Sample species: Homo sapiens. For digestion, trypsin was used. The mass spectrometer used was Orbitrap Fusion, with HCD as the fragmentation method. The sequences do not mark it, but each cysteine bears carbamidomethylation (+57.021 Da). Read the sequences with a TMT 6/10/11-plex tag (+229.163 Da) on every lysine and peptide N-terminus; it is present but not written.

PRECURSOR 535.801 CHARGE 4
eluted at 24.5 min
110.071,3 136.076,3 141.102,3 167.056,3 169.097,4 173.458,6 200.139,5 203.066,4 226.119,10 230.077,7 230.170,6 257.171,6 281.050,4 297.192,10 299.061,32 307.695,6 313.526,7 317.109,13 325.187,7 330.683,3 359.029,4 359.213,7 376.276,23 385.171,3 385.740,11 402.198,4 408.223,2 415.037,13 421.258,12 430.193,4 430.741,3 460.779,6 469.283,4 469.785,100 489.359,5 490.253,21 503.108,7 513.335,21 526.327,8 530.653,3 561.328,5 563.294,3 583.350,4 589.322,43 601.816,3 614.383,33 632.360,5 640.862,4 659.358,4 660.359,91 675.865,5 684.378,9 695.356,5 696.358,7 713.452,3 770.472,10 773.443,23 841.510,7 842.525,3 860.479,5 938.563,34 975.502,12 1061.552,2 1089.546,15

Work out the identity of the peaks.
y1 +K (376.276), y2 +H (513.335), y2++ (257.171), y3 +T (614.383), y3++ (307.695), y4 +V (713.452), y5 +G (770.472), y5++ (385.740), y6 +A (841.510), y6++ (421.258), y7 +P (938.563), y7++ (469.785), y7+++ (313.526), y8++ +I (526.327), y9++ +N (583.350), y10++ +D (640.862), y11++ +S (684.378), b1 +E (359.213), b2 +M (490.253), b3 +V (589.322), b4 +A (660.359), b5 +L (773.443), b6 +S (860.479), b7 +D (975.502), b8 +N (1089.546), y7-H2O++ (460.779), y11-NH3++ (675.865), a3 (561.328), a4 (632.360), a8 (1061.552), int. PA-CO (141.102), int. PA (169.097), int. SD (203.066), int. PAG (226.119), int. DN (230.077), int. SDN (317.109), int. NIP (325.187), int. LSDN (430.193), int. PAGVTH (563.294), Imm-H (110.071), tag ion (230.170)

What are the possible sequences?
EMVALSDNIPAGVTHK, confident

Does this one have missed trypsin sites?
None.

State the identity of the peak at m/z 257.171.
The peak at m/z 257.171 comes from y2++, that is, the last 2 residues (HK), charge 2+.

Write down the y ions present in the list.
y1, y2, y3, y4, y5, y6, y7, y8, y9, y10 and y11.

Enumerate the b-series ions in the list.
b1, b2, b3, b4, b5, b6, b7 and b8.